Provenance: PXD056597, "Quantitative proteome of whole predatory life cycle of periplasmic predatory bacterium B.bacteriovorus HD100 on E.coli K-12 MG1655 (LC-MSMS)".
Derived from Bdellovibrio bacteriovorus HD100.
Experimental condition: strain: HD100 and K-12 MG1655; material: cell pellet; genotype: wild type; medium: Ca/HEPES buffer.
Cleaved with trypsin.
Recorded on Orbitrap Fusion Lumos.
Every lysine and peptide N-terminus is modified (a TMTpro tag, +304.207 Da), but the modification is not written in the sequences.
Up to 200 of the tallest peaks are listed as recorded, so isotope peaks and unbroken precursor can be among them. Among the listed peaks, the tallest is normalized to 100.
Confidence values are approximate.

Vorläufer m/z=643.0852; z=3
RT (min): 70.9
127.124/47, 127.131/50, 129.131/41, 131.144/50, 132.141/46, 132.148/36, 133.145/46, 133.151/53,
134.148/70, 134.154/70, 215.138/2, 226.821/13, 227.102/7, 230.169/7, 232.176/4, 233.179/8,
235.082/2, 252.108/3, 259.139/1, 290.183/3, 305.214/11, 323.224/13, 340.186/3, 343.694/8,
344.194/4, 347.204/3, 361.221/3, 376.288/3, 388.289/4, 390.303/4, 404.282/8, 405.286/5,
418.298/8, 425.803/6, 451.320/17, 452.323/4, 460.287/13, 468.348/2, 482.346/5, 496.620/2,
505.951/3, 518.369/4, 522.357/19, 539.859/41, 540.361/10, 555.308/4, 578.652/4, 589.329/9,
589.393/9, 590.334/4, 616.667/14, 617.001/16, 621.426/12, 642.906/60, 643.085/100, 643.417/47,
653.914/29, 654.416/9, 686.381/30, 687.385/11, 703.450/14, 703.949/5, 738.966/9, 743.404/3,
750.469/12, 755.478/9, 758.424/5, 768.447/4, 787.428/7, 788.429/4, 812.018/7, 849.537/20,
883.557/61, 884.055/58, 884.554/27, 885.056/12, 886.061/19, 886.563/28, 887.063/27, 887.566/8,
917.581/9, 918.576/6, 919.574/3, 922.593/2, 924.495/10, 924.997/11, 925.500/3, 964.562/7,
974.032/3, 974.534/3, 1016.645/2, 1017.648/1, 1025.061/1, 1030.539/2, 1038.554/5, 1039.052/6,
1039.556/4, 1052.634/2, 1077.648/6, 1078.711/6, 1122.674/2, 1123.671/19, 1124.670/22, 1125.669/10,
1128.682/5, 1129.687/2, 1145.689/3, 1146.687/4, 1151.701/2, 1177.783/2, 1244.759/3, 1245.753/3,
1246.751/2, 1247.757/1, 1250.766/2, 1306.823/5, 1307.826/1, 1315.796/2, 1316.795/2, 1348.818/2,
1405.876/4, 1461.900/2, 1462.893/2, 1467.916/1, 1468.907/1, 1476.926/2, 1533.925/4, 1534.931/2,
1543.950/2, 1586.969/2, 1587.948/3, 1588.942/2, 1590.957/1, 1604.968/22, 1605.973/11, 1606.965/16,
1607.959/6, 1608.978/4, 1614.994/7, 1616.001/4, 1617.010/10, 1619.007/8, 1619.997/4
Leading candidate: LKLDVEVAK (0.99)
Elemental formula: C70[13C]21H158N14[15N]6O23; Mass error: +0.1 ppm; Cleavages seen: 8 of 8; Protein match: Ribosome-binding ATPase YchF (ychF, Q6MJR2); Protein positions: 159-167; Order taken from the database: none
Ions assigned: y1+ 451.320 | y2+ 522.357 | y3+ 621.426 | y4+ 750.469 | y5+ 849.537 | y6+ 964.562 | y7+ 1077.648 | y8++ 755.478 | b1+ 418.298 | b2++ 425.803 | b3++ 482.346 | b4+ 1078.711 | b4++ 539.859 | b5+ 1177.783 | b5++ 589.393 | b6+ 1306.823 | b6++ 653.914 | b7++ 703.450 | b8+ 1476.926 | b8++ 738.966 | a1+ 390.303 | prec+++ 643.085 | intact tag 305.214 | reporter 127.124 | reporter 127.131 | reporter 129.131 | reporter 131.144 | reporter 132.141 | reporter 132.148 | reporter 133.145 | reporter 133.151 | reporter 134.148 | reporter 134.154 | y1+ isotope 452.323 | b4++ isotope 540.361 | prec+++ isotope 643.417 | b6++ isotope 654.416 | b7++ isotope 703.949 | b6+ isotope 1307.826